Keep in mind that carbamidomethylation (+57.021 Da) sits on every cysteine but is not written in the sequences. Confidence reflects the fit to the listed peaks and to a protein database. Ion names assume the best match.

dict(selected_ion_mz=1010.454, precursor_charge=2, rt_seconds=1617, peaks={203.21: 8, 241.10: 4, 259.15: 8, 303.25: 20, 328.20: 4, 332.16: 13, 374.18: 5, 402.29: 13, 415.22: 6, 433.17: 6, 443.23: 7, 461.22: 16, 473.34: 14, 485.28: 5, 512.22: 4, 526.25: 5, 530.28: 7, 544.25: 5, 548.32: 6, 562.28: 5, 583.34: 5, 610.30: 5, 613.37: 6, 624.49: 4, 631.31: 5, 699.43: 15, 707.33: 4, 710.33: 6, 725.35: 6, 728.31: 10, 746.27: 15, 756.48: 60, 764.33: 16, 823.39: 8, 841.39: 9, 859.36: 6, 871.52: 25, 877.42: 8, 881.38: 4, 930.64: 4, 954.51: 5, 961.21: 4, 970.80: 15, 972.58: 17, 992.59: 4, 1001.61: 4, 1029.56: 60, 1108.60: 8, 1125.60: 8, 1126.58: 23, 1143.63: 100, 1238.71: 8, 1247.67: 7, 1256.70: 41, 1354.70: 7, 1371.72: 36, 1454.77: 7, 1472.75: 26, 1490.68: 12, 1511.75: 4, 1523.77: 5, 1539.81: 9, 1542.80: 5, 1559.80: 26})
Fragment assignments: 303.25 -> y3, 402.29 -> y4, 473.34 -> y5, 699.43 -> y7, 756.48 -> y8, 871.52 -> y9, 972.58 -> y10, 1029.56 -> y11, 1143.63 -> y12, 1256.70 -> y13, 1371.72 -> y14, 1472.75 -> y15, 1559.80 -> y16, 203.21 -> b2, 332.16 -> b3, 461.22 -> b4, 548.32 -> b5, 764.33 -> b7, 877.42 -> b8, 954.51 -> y10-H2O, 1125.60 -> y12-H2O, 1126.58 -> y12-NH3, 1238.71 -> y13-H2O, 1354.70 -> y14-NH3, 1454.77 -> y15-H2O, 1542.80 -> y16-NH3, 443.23 -> b4-H2O, 530.28 -> b5-H2O, 631.31 -> b6-H2O, 746.27 -> b7-H2O, 859.36 -> b8-H2O, 433.17 -> a4, 1001.61 -> p-H2O(2+)
First choice: SDEESTDINGTDGPEAVGVK
How sure: confident
Molecular formula: C81H130N22O38 | Cleavages seen: 15 of 19 | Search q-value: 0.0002 | Order taken from the database: S1-D2, P14-E15, G18-K20

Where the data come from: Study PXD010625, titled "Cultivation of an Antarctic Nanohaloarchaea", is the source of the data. Experimental condition: run type: fraction series; organism: Candidatus Nanohaloarchaeum antarcticus with Halorubrum lacusprofundi (enrichment co-culture); material: cells (whole cell protein extract); extract: SDS-PAGE gel slice, in-gel trypsin digest; fraction: gel slice below 52 kDa. The protease here was trypsin. Acquisition was done on Orbitrap Fusion Lumos. Fragment m/z values are accurate only to about 0.5.